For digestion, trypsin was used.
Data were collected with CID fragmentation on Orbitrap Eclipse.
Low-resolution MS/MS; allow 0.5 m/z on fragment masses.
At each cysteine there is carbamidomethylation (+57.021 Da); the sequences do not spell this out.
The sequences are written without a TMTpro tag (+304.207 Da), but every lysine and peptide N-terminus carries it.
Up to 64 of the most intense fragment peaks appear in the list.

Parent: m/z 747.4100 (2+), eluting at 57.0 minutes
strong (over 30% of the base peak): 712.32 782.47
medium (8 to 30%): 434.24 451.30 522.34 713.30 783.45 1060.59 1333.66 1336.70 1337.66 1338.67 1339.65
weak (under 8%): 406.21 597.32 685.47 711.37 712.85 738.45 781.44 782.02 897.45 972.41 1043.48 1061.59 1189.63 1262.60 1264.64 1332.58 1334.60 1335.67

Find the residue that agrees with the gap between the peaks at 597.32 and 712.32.
Observed 115.00, residue mass 115.03, matched to aspartate (D).

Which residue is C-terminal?
The residue is lysine (K).

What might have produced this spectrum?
{"EYDPYAK": "very high, 99%"}

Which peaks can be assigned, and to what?
406.21 is a1 | 434.24 is b1 | 451.30 is y1 | 522.34 is y2 | 597.32 is b2 | 685.47 is y3 | 712.32 is b3 | 738.45 is prec-H2O^2+ | 782.47 is y4 | 783.45 is y4 isotope | 897.45 is y5 | 972.41 is b5 | 1060.59 is y6 | 1061.59 is y6 isotope

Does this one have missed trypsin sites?
It has none.